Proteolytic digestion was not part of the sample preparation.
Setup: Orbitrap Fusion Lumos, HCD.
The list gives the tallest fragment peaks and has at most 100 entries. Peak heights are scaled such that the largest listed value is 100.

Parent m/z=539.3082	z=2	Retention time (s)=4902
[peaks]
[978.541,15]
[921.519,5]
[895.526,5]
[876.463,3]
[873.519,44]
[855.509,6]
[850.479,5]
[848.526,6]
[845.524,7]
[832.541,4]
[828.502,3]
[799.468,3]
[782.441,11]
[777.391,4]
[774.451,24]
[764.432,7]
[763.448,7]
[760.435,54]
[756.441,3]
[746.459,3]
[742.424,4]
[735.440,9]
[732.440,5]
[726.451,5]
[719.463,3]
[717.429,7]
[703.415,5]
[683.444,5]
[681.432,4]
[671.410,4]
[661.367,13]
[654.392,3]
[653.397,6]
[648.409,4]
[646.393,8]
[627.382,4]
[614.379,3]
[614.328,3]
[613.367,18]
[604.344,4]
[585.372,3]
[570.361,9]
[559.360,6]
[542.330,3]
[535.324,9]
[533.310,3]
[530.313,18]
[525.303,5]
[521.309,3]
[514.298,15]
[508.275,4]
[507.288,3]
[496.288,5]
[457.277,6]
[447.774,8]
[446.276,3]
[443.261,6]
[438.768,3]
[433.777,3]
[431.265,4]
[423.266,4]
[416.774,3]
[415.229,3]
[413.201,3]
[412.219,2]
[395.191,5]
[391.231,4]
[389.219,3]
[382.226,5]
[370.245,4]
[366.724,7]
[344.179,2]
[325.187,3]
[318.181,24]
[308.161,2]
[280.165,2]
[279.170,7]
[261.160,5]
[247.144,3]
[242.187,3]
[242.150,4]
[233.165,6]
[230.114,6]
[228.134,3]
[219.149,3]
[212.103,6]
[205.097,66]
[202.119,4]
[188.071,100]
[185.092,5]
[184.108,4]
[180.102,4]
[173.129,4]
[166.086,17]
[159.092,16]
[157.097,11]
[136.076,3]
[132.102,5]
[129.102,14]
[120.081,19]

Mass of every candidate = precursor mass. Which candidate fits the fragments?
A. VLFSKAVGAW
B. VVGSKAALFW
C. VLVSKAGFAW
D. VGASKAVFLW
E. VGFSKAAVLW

D

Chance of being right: 99%
Marked peaks: 120.081 is immonium F, 129.102 is a2, 157.097 is b2, 159.092 is immonium W, 205.097 is y1, 219.149 is int. VF-28, 228.134 is b3, 233.165 is int. FL-28, 247.144 is int. VF, 261.160 is int. FL, 318.181 is y2, 382.226 is y6^2, 431.265 is int. AVFL, 443.261 is b5, 446.276 is int. KAVF, 496.288 is b6-18, 514.298 is b6, 585.372 is a7, 613.367 is b7, 732.440 is a8, 742.424 is b8-18, 760.435 is b8, 763.448 is y6, 845.524 is a9, 850.479 is y7, 855.509 is b9-18, 873.519 is b9, 921.519 is y8, 978.541 is y9
Probably co-isolated: QTLSLKQLF, 2+, precursor 539.32. Ions: 166.086 is y1, 230.114 is b2, 279.170 is y2, 535.324 is y4, 648.409 is y5, 671.410 is b6, 735.440 is y6, 799.468 is b7, 848.526 is y7